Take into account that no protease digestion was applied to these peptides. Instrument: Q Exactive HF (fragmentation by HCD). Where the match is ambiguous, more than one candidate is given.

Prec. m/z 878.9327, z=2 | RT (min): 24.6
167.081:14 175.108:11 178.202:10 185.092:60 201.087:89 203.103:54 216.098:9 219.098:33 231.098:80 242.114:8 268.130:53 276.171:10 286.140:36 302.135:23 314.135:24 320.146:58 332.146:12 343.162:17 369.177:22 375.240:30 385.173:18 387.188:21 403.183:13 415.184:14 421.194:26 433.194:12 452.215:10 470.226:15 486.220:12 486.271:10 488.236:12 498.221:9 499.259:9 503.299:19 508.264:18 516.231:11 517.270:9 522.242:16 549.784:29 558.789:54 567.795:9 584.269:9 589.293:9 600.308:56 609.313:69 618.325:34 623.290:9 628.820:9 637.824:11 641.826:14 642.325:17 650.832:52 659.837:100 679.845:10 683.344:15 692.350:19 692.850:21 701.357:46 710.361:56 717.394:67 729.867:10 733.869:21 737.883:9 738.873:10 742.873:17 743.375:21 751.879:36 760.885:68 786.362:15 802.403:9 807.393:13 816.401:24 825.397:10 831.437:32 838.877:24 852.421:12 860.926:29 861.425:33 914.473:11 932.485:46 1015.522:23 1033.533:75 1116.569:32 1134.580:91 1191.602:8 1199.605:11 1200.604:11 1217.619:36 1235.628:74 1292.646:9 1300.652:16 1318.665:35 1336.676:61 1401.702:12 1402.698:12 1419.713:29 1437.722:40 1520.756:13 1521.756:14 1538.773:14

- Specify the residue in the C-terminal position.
  A, alanine.

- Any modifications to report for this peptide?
  None.

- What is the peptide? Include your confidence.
  KFVQDVNTTTTTTTEA - 99%

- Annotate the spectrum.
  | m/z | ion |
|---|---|
| 659.837 | b12-H2O^2 |
| 1134.580 | b10 |
| 201.087 | y2-H2O |
| 231.098 | internal TE |
| 1033.533 | b9 |
| 1235.628 | b11 |
| 609.313 | b11-H2O^2 |
| 760.885 | b14-H2O^2 |
| 717.394 | b6 |
| 1336.676 | b12 |
| 185.092 | internal TT-H2O |
| 320.146 | y3 |
| 710.361 | b13-H2O^2 |
| 558.789 | b10-H2O^2 |
| 203.103 | internal TT |
| 932.485 | b8 |
| 1437.722 | b13 |
| 1217.619 | b11-H2O |
| 1318.665 | b12-H2O |
| 618.325 | b5 |
| 219.098 | y2 |
| 1116.569 | b10-H2O |
| 831.437 | b7 |
| 375.240 | b3 |
| 1419.713 | b13-H2O |
| 421.194 | y4 |
| 314.135 | internal TTE-H2O |
| 302.135 | y3-H2O |
| 1015.522 | b9-H2O |
| 503.299 | b4 |
| 508.264 | b9-H2O^2 |
| 343.162 | internal VQD |
| 522.242 | y5 |
| 1521.756 | b14-NH3 |
| 1538.773 | b14 |
| 403.183 | y4-H2O |
| 1520.756 | b14-H2O |
| 433.194 | internal TTTE |
| 332.146 | internal TTE |
| 914.473 | b8-H2O |
| 175.108 | internal TT-CO |
| 276.171 | b2 |
| 486.271 | b4-NH3 |
| 567.795 | b10^2 |
| 216.098 | internal NT |
| 517.270 | b9^2 |
| 623.290 | y6 |

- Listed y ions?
  y2, y3, y4, y5 and y6.

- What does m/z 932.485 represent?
  That's b8 at m/z 932.485, in other words the first 8 residues (KFVQDVNT), charge 1+.